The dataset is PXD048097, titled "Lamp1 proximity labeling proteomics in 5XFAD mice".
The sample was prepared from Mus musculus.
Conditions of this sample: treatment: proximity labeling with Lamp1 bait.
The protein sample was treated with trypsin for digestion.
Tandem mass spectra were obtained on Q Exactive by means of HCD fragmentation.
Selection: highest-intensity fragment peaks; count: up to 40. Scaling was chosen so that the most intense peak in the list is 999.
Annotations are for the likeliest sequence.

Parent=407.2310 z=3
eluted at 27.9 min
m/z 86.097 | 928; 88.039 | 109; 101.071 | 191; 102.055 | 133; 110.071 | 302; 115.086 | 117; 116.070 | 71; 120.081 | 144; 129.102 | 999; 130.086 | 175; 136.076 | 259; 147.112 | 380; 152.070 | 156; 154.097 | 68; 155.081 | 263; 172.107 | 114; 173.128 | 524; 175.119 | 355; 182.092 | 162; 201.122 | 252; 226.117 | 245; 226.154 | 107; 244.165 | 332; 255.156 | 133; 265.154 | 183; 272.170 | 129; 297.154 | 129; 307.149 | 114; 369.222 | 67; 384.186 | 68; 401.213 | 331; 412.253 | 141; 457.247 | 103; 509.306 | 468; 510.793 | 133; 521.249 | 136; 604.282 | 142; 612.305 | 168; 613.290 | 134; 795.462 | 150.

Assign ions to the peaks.
- y1-H2O, 129.102
- y5, 509.306
- y1, 147.112
- y2, 244.165
- a1, 101.071
- y1-NH3, 130.086
- b2-H2O, 182.092
- y8, 795.462
- y4, 412.253
- y10(2+), 510.793
- y5(2+), 255.156
- b3, 297.154
- a2, 172.107
- y2-H2O, 226.154
- internal PQAS, 384.186

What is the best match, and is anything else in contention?
QAPQASKPPAPK
Confidence: high, 99%
Close rivals: none close

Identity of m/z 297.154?
The ion b3 accounts for m/z 297.154: the first 3 residues (QAP), charge 1+.

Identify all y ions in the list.
y1, y2, y4, y5, y8 and y10.

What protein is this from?
Oxidation resistance protein 1 (Oxr1, Q4KMM3), residues 32 to 43.

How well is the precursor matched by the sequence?
The expected m/z is 407.2313, making the error -0.7 ppm.